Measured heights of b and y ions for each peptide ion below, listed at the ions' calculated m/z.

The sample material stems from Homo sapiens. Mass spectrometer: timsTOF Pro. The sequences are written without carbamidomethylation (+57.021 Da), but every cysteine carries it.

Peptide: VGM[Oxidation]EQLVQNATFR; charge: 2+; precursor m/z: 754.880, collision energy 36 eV
304.133 40 b3
423.235 62 y3
433.175 70 b4
494.272 76 y4
561.234 43 b5
608.315 48 y5
674.318 46 b6
736.374 71 y6
773.386 100 b7
835.442 85 y7
901.445 25 b8
948.526 49 y8
1076.585 33 y9
1086.525 24 b10
1205.627 10 y10
1409.684 23 y12

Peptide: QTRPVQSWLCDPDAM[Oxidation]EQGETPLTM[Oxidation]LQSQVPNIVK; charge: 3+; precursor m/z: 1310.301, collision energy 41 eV
359.265 34 y3
570.361 56 y5
669.429 94 y6
797.488 28 y7
884.520 42 y8
936.001 44 y17^2+
1029.954 26 b17^2+
1064.551 64 y19^2+
1096.590 40 b9
1122.986 59 b19^2+
1173.588 36 y21^2+
1278.578 100 b22^2+
1279.627 74 y23^2+
1329.102 24 b23^2+
1371.647 14 b11
1680.271 91 b29^2+

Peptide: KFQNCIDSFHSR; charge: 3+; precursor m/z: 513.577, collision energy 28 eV
262.151 25 y2
273.643 100 y4^2+
339.655 53 b5^2+
396.197 38 b6^2+
399.210 46 y3
404.229 29 b3
497.227 61 b8^2+
511.230 29 y8^2+
518.272 33 b4
546.278 49 y4
568.251 31 y9^2+
633.310 35 y5
678.303 74 b5
748.337 31 y6
791.387 23 b6
861.421 7 y7
906.414 54 b7
993.446 28 b8
1135.495 7 y9
1140.514 22 b9
1263.553 12 y10